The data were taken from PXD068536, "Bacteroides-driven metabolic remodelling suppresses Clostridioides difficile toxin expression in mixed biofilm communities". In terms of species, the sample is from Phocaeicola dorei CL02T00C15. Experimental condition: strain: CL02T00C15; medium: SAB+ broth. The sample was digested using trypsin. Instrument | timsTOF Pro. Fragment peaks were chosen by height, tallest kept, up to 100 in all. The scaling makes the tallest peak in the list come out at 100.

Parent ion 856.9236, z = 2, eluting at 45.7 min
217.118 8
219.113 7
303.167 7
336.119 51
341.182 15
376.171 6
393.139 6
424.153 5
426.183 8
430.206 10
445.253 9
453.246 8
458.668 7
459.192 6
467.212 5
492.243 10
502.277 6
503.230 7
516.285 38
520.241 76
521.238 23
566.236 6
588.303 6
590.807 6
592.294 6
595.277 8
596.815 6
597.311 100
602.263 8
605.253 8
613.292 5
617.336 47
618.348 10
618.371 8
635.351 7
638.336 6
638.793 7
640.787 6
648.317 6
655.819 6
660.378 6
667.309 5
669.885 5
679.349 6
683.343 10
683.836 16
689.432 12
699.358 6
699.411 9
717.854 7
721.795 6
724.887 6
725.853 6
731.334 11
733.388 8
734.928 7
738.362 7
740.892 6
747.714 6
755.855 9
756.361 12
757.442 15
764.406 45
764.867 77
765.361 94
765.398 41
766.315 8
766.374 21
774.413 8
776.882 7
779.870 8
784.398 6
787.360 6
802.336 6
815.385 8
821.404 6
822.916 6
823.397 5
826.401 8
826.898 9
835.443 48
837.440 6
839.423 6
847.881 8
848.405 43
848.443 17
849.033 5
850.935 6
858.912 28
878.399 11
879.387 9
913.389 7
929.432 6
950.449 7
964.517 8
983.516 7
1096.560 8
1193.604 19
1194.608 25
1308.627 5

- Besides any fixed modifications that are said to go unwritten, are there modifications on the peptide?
  No, none.

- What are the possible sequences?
  AIYGDPNFAFTAGNVR (near certain, 99%)

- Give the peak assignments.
  445.253 is y4 | 516.285 is y5 | 617.336 is y6 | 764.406 is y7 | 835.443 is y8 | 1096.560 is y10 | 1193.604 is y11 | 597.311 is y11++ | 1308.627 is y12 | 683.343 is y13++ | 764.867 is y14++ | 821.404 is y15++ | 520.241 is b5 | 731.334 is b7 | 878.399 is b8 | 964.517 is y9-H2O | 588.303 is y11-H2O++ | 755.855 is y14-H2O++ | 756.361 is y14-NH3++ | 492.243 is a5 | 848.405 is precursor-NH3++ | 219.113 is internal FA | 336.119 is internal YGD | 430.206 is internal PNFA | 1194.608 is y11 M+1

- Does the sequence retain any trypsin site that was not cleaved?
  None were missed.

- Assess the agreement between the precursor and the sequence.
  Calculation gives m/z 856.9232, hence an error of +0.5 ppm.

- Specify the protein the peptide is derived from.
  Metallophosphoesterase (QNN11_11210, A0AA95KVL4), residues 133 to 148; the same sequence is also encoded elsewhere (other genes: 2).